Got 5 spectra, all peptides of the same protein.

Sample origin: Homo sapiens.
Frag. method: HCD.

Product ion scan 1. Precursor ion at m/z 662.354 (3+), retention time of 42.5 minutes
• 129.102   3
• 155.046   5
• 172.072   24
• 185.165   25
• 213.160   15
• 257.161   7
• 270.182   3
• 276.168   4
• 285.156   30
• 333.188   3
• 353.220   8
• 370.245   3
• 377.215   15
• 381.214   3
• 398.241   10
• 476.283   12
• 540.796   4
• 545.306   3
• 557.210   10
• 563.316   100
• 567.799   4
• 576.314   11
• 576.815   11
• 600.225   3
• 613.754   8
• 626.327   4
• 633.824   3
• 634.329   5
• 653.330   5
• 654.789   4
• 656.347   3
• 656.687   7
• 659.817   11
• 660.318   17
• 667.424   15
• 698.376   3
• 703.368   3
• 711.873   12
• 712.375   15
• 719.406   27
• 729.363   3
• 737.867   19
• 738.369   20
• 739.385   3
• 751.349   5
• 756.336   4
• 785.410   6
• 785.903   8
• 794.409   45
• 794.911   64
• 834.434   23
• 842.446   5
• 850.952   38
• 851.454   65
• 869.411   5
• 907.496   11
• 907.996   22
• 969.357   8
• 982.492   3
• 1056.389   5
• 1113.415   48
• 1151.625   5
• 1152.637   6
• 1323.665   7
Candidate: GNLLLRPSGDGADGVSVTTR, almost certain, 99%
Ion assignments: 155.046 (b2-NH3) | 172.072 (b2) | 257.161 (a3) | 276.168 (y2) | 285.156 (b3) | 370.245 (a4) | 377.215 (y3) | 381.214 (b4-NH3) | 398.241 (b4) | 476.283 (y4) | 540.796 (b11^2+) | 545.306 (y5-H2O) | 563.316 (y5) | 567.799 (b12-NH3^2+) | 576.314 (b12^2+) | 576.815 (b12^2+ iso1) | 633.824 (b13^2+) | 634.329 (b13^2+ iso1) | 653.330 (b14-H2O^2+) | 656.347 (precursor-H2O^3+) | 656.687 (precursor-H2O^3+ iso1) | 659.817 (y14^2+) | 660.318 (y14^2+ iso1) | 667.424 (b6) | 711.873 (b15^2+) | 712.375 (b15^2+ iso1) | 719.406 (y7) | 737.867 (y15^2+) | 738.369 (y15^2+ iso1) | 785.410 (y16-H2O^2+) | 785.903 (y16-NH3^2+) | 794.409 (y16^2+) | 794.911 (y16^2+ iso1) | 834.434 (y8) | 842.446 (y17-NH3^2+) | 850.952 (y17^2+) | 851.454 (y17^2+ iso1) | 907.496 (y18^2+) | 907.996 (y18^2+ iso1) | 1151.625 (b12) | 1152.637 (b12 iso1) | 1323.665 (b14)

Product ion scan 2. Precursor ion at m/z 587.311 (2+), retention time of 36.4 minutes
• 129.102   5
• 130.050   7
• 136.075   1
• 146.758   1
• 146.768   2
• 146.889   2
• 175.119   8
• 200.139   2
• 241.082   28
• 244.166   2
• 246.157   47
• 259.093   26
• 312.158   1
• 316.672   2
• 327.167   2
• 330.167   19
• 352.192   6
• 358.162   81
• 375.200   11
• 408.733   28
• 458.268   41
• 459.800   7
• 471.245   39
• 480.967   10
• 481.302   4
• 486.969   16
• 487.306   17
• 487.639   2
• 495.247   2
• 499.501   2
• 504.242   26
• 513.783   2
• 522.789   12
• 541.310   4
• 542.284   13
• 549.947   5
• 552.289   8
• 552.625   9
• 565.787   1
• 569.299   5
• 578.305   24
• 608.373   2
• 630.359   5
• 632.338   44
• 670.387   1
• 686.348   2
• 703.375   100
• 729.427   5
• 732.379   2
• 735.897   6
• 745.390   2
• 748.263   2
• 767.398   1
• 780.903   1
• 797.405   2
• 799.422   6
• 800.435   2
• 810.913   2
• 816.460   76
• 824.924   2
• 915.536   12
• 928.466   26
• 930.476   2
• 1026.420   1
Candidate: (ac)-SEVLAKEEAR, almost certain, 99%
Ion assignments: 130.050 (b1) | 175.119 (y1) | 200.139 (internal AK) | 241.082 (b2-H2O) | 246.157 (y2) | 259.093 (b2) | 316.672 (y5^2+) | 330.167 (a3) | 352.192 (y6^2+) | 358.162 (b3) | 375.200 (y3) | 408.733 (y7^2+) | 458.268 (y8^2+) | 471.245 (b4) | 504.242 (y4) | 513.783 (y9-H2O^2+) | 522.789 (y9^2+) | 542.284 (b5) | 578.305 (precursor-H2O^2+) | 632.338 (y5) | 686.348 (y6-NH3) | 703.375 (y6) | 799.422 (b7) | 816.460 (y7) | 915.536 (y8) | 928.466 (b8)

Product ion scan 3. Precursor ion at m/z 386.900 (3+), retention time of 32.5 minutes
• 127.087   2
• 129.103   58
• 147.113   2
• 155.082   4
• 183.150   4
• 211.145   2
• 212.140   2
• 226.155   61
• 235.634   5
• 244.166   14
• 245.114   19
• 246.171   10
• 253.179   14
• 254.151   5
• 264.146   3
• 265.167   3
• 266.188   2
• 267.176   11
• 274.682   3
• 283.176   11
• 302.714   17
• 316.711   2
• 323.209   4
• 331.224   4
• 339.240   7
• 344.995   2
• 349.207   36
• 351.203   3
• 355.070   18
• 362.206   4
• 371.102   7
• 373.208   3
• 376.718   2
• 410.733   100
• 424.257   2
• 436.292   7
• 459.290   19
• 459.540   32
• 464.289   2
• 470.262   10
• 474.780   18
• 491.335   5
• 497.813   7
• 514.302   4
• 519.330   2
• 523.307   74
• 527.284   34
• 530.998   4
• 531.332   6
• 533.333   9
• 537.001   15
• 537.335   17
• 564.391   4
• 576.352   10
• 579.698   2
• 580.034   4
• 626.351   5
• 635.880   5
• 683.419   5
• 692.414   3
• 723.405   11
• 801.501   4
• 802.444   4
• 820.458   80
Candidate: LPKPPVGPKPE, almost certain, 99%
Ion assignments: 127.087 (internal GP-CO) | 155.082 (internal GP) | 183.150 (a2) | 211.145 (b2) | 226.155 (internal PK) | 235.634 (y4^2+) | 245.114 (y2) | 254.151 (internal PVG) | 264.146 (y5^2+) | 267.176 (b5^2+) | 283.176 (internal GPK) | 316.711 (b6^2+) | 323.209 (internal PKP) | 339.240 (b3) | 349.207 (y10^3+) | 351.203 (internal PPVG) | 362.206 (y7^2+) | 373.208 (y3) | 410.733 (y8^2+) | 436.292 (b4) | 470.262 (y4) | 474.780 (y9^2+) | 497.813 (b10-NH3^2+) | 514.302 (y10-H2O^2+) | 519.330 (internal PKPPV) | 523.307 (y10^2+) | 527.284 (y5) | 576.352 (internal PKPPVG) | 626.351 (y6) | 723.405 (y7) | 802.444 (y8-H2O) | 820.458 (y8)

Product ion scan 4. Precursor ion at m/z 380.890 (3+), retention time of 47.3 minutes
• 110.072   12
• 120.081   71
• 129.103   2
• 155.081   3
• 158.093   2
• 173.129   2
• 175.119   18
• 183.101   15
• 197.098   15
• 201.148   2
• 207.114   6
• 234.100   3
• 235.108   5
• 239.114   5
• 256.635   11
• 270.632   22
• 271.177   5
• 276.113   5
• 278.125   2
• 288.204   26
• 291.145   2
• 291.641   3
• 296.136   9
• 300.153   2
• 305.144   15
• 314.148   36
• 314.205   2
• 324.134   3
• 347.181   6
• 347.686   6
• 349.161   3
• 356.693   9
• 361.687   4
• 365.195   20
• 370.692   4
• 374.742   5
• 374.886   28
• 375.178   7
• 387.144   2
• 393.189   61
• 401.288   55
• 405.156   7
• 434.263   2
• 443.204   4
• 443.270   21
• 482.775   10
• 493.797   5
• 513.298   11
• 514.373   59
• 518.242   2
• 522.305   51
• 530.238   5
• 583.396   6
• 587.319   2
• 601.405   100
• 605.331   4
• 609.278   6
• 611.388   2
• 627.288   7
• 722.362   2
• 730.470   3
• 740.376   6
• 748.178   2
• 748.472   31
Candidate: PGTHFSLILR, almost certain, 99%
Ion assignments: 110.072 (Imm-H) | 120.081 (Imm-F) | 155.081 (b2) | 158.093 (y1-NH3) | 175.119 (y1) | 197.098 (b4^2+) | 201.148 (y3^2+) | 207.114 (internal FS-CO) | 235.108 (internal FS) | 239.114 (internal TH) | 270.632 (b5^2+) | 271.177 (y2-NH3) | 278.125 (internal GTH-H2O) | 288.204 (y2) | 296.136 (internal GTH) | 305.144 (b6-H2O^2+) | 314.148 (b6^2+) | 314.205 (internal SLI) | 361.687 (b7-H2O^2+) | 365.195 (a4) | 370.692 (b7^2+) | 374.742 (y6^2+) | 374.886 (precursor-H2O^3+) | 375.178 (b4-H2O) | 393.189 (b4) | 401.288 (y3) | 434.263 (y7-H2O^2+) | 443.204 (internal GTHF) | 443.270 (y7^2+) | 493.797 (y8^2+) | 513.298 (y9-H2O^2+) | 514.373 (y4) | 522.305 (y9^2+) | 583.396 (y5-H2O) | 601.405 (y5) | 609.278 (b6-H2O) | 627.288 (b6) | 722.362 (b7-H2O) | 730.470 (y6-H2O) | 740.376 (b7) | 748.472 (y6)

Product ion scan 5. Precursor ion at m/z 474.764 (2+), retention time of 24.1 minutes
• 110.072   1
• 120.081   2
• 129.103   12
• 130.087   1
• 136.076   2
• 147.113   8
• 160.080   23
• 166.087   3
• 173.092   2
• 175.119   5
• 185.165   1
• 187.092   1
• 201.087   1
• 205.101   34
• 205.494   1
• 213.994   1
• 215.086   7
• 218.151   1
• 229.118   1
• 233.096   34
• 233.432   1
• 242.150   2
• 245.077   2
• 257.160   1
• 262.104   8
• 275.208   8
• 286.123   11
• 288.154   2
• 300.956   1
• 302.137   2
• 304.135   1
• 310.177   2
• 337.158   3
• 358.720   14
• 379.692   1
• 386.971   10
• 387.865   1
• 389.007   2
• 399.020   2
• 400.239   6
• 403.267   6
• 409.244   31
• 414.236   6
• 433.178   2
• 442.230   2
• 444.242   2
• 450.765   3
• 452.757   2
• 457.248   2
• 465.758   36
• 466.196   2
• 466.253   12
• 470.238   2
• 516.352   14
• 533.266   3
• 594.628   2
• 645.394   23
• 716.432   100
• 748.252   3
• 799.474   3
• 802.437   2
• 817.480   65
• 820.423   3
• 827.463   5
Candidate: MTAELQKK, almost certain, 99%
Ion assignments: 129.103 (y1-H2O) | 130.087 (y1-NH3) | 147.113 (y1) | 173.092 (internal TA) | 201.087 (internal AE) | 205.101 (a2) | 215.086 (b2-H2O) | 233.096 (b2) | 242.150 (internal LQ) | 257.160 (internal QK) | 275.208 (y2) | 286.123 (b3-H2O) | 302.137 (internal TAE) | 304.135 (b3) | 358.720 (y6^2+) | 400.239 (y7-H2O^2+) | 403.267 (y3) | 409.244 (y7^2+) | 433.178 (b4) | 442.230 (internal AELQ) | 465.758 (precursor-H2O^2+) | 466.253 (precursor-NH3^2+) | 516.352 (y4) | 645.394 (y5) | 716.432 (y6) | 799.474 (y7-H2O) | 817.480 (y7)

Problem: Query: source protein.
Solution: Signal-transducing adaptor protein 2 (STAP2, Q9UGK3).

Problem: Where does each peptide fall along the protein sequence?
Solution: PGTHFSLILR (83-92), SEVLAKEEAR (136-145), GNLLLRPSGDGADGVSVTTR (173-192), LPKPPVGPKPE (348-358), MTAELQKK (387-394).

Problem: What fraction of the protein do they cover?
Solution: The covered part amounts to 59 of 403 residues (15%).